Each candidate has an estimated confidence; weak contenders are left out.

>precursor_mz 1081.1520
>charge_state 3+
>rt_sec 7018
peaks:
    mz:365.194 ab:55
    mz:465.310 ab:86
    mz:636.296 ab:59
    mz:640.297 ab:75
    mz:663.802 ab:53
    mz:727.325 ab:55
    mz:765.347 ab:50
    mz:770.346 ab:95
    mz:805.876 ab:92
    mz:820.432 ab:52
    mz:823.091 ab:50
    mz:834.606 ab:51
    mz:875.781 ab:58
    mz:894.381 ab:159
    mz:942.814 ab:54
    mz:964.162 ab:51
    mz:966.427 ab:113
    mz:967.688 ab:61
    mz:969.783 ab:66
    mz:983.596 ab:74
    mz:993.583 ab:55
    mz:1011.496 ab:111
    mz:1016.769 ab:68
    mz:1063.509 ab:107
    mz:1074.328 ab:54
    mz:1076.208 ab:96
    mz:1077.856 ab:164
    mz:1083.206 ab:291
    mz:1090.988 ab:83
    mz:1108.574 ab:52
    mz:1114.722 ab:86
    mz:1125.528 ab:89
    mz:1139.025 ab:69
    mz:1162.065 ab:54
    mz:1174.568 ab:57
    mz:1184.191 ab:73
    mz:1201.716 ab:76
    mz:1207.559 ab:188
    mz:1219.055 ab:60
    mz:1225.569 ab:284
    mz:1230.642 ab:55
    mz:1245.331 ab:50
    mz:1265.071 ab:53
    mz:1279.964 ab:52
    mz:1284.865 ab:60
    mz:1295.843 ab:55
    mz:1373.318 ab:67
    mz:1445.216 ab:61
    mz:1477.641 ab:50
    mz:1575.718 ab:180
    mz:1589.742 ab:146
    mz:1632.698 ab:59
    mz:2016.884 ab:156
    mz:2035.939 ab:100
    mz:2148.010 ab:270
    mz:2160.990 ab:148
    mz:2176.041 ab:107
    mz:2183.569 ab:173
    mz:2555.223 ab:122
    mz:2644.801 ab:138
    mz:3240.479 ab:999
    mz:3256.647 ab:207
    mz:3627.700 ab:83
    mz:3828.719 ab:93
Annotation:
636.30,y5
765.35,y6 +E
894.38,y7 +E
1207.56,y10 +LEA
1575.72,y14
2016.88,y19
1225.57,b10
2148.01,b20
1139.03,b21 2+ +E
1174.57,b22 2+ +A
Peptide matches:
  KSDLFQDDLYPDTAGPEAALEAEEW(diox)VSGR [35%]
Measured neutral mass: 3240.434 Da

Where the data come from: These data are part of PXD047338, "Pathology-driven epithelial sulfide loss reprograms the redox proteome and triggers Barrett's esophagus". Sample from Homo sapiens. Sample conditions: material: esophageal biopsy. The digesting enzyme was trypsin. The mass spectrometer was timsTOF Pro 2.